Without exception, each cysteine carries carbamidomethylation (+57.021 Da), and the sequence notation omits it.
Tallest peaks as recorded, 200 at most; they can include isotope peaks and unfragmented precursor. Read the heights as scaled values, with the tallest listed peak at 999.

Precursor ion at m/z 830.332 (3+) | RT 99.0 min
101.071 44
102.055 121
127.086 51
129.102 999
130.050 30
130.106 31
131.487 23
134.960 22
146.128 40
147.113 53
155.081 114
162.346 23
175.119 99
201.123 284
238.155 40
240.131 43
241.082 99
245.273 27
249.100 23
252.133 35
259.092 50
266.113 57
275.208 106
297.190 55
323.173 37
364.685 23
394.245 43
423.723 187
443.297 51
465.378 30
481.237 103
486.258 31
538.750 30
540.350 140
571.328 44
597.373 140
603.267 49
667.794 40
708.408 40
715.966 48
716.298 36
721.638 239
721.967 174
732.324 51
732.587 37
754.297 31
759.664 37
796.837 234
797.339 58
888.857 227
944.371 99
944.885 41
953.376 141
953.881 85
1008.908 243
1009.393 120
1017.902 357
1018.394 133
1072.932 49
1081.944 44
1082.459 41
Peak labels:
m/z 102.055: imm(E)
m/z 175.119: y1
m/z 201.123: a2
m/z 423.723: y7 2+
m/z 481.237: y8 2+
m/z 486.258: b4
m/z 538.750: y9 2+
m/z 571.328: y5-NH3
m/z 603.267: y10 2+
m/z 667.794: y11 2+
m/z 732.324: y12 2+
m/z 754.297: y18 3+
m/z 796.837: y13 2+
m/z 797.339: y13 2+ isotope
m/z 888.857: y15-H3PO4 2+
m/z 953.376: y16-H3PO4 2+
m/z 953.881: y16-H3PO4 2+ isotope
m/z 1017.902: y17-H3PO4 2+
m/z 1081.944: y18-H3PO4 2+
Sequence: DIKEES[Phospho]DEEEEDDEESGRLR (0.99)
Formula: C94H150N27O50P
Matched intensity: 37%
Bonds covered: 10 of 19
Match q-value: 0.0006
Stretches of unproven order: D1-I2, K3-E4, E5-D7, E14-L19

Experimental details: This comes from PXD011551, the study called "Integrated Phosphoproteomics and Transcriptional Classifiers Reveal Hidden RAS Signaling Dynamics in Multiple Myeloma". The analysed material came from Homo sapiens. The sample: health: multiple myeloma; strain: MM.1S; extract: phosphopeptide enrichment (Fe3+-IMAC). The protein sample was treated with trypsin for digestion. The instrument in this experiment was Q Exactive Plus; ions were fragmented by HCD.